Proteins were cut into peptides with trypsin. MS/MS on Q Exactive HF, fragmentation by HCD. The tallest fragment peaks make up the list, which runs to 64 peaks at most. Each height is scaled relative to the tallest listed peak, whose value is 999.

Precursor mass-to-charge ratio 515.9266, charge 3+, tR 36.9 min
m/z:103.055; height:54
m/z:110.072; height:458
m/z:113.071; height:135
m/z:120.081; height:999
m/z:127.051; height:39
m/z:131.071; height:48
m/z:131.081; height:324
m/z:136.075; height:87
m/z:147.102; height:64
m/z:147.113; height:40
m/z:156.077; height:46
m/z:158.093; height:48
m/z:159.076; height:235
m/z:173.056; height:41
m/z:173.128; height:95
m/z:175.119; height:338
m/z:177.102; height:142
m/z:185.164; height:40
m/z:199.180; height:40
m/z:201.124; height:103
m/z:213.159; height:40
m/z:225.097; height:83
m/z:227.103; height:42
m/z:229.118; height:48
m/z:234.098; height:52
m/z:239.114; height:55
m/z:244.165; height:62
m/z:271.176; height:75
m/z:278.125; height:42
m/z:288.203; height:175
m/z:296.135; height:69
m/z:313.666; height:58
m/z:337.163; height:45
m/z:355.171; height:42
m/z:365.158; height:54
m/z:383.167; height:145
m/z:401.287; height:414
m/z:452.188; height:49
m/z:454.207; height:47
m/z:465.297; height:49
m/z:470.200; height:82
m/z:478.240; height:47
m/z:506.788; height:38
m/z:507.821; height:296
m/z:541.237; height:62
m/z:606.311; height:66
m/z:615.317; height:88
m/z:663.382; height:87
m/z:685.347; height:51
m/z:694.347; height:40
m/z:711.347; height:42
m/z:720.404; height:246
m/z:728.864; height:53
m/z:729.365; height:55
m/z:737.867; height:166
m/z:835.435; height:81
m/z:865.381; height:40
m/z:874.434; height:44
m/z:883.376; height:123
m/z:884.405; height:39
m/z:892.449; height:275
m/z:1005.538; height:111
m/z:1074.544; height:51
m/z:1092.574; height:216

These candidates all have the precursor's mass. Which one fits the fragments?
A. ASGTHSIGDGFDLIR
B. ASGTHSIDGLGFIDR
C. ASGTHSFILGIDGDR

Pick A, ASGTHSIGDGFDLIR. Matched fragment ions of the b and y series: 16 for A, 11 for B and 9 for C.

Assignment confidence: 99%
Peak labels:
| m/z | ion |
|---|---|
| 175.119 | y1 |
| 288.203 | y2 |
| 401.287 | y3 |
| 663.382 | y5 |
| 720.404 | y6 |
| 835.435 | y7 |
| 892.449 | y8 |
| 1005.538 | y9 |
| 1092.574 | y10 |
| 615.317 | y11^2+ |
| 694.347 | y13^2+ |
| 737.867 | y14^2+ |
| 159.076 | b2 |
| 454.207 | b5 |
| 541.237 | b6 |
| 711.347 | b8 |
| 158.093 | y1-NH3 |
| 271.176 | y2-NH3 |
| 874.434 | y8-H2O |
| 606.311 | y11-H2O^2+ |
| 685.347 | y13-H2O^2+ |
| 728.864 | y14-H2O^2+ |
| 865.381 | b10-H2O |
| 131.081 | a2 |
| 173.056 | internal GD |
| 173.128 | internal SI-CO |
| 201.124 | internal SI |
| 225.097 | internal HS |
| 229.118 | internal DL |
| 239.114 | internal TH |
| 278.125 | internal GTH-H2O |
| 296.135 | internal GTH |
| 383.167 | internal SGTH |
| 110.072 | immonium H |
| 120.081 | immonium F |
| 729.365 | y14-H2O^2+ isotope |